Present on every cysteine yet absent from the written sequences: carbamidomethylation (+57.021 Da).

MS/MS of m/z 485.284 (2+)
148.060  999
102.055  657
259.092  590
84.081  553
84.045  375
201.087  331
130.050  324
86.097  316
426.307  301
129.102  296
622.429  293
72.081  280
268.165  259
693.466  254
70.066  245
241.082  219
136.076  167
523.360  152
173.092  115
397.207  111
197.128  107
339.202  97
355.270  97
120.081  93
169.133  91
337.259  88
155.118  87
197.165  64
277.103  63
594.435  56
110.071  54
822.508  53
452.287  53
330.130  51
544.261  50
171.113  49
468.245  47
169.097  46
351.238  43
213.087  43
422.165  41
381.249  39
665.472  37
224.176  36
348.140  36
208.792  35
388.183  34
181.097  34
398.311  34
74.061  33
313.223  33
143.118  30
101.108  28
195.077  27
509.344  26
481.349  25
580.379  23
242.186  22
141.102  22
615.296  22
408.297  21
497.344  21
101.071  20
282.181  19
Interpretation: KLIAPVAEE 0.99
Elemental formula: C44H76N10O14; Intensity explained: 83%; Protein's organism: Homo sapiens; Stretches of unproven order: K1-L2
Peaks accounted for:
148.060  999 "y1"
102.055  657 "Imm-E"
259.092  590 "y2-H2O"
84.081  553 "Imm-K-NH3"
84.045  375 "Imm-E-H2O"
201.087  331 "int AE"
130.050  324 "y1-H2O"
86.097  316 "Imm-L/I"
426.307  301 "b4"
129.102  296 "?"
622.429  293 "b6"
72.081  280 "Imm-V"
268.165  259 "int APV"
693.466  254 "b7"
70.066  245 "Imm-P"
241.082  219 "?"
136.076  167 "?"
523.360  152 "b5"
173.092  115 "int AE-CO"
397.207  111 "int PVAE"
197.128  107 "int PV"
339.202  97 "int APVA"
355.270  97 "b3"
120.081  93 "?"
169.133  91 "int PV-CO"
337.259  88 "b3-H2O"
155.118  87 "?"
197.165  64 "?"
277.103  63 "y2"
594.435  56 "a6"
110.071  54 "?"
822.508  53 "b8"
452.287  53 "?"
330.130  51 "y3-H2O"
544.261  50 "y5"
171.113  49 "int VA"
468.245  47 "?"
169.097  46 "int AP"
351.238  43 "?"
213.087  43 "?"
422.165  41 "?"
381.249  39 "int IAPV"
665.472  37 "a7"
224.176  36 "b2-H2O"
348.140  36 "y3"
208.792  35 "?"
388.183  34 "?"
181.097  34 "?"
398.311  34 "a4"
74.061  33 "?"
313.223  33 "?"
143.118  30 "int VA-CO"
101.108  28 "a1"
195.077  27 "?"
509.344  26 "?"
481.349  25 "?"
580.379  23 "?"
242.186  22 "b2"
141.102  22 "int AP-CO"
615.296  22 "y6"
408.297  21 "b4-H2O"
497.344  21 "?"
101.071  20 "?"
282.181  19 "int IAP"

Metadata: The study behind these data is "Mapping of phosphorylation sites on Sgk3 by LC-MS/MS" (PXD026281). Sample origin: Homo sapiens. Conditions of this sample: strain: HEK 293T cells (expression host); material: purified recombinant Sgk3 protein; extract: GluC digest. Cleavage enzyme: Glu-C. Analysis was carried out on Q Exactive. Fragment peaks have been charge-reduced to 1+ wherever their charge could be determined.